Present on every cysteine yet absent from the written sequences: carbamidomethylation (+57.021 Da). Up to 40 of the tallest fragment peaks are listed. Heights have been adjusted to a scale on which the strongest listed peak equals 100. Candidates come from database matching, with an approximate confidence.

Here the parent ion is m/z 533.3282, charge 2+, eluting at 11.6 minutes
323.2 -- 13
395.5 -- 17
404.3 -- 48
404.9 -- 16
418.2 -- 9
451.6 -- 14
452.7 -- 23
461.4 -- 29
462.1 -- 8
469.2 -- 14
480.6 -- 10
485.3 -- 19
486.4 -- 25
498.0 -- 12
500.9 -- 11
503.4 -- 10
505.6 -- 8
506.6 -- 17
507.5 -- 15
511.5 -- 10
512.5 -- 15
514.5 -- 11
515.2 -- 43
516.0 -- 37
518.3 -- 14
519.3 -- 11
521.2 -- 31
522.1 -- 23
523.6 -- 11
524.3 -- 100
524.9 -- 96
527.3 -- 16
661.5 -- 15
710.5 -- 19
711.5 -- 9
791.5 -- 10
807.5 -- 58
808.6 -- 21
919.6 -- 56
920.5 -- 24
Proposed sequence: GSNPPKPLKK - very high
Chemical formula: C48H84N14O13
Precursor error: +7.1 ppm
Intensity explained: 41%
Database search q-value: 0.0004
Termini: one end was not made by the enzyme
Order not fixed by the main ion series: G1-S2, P5-K6, P7-L8
Ion assignments: {"404.3": "y7++", "461.4": "y8++", "485.3": "y4+", "524.3": "prec-H2O++", "710.5": "y6+", "711.5": "y6+ M+1", "791.5": "b8+", "807.5": "y7+", "808.6": "y7+ M+1", "919.6": "b9+", "920.5": "b9+ M+1"}

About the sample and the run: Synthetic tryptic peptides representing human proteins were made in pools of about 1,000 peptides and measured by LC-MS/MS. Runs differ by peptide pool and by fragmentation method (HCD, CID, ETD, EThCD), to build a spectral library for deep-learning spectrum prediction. Sample conditions: run type: standard; material: synthetic tryptic peptide pool. Instrument: Orbitrap Fusion ETD, CID. Low-resolution MS/MS; allow 0.5 m/z on fragment masses. Source: synthetic peptides.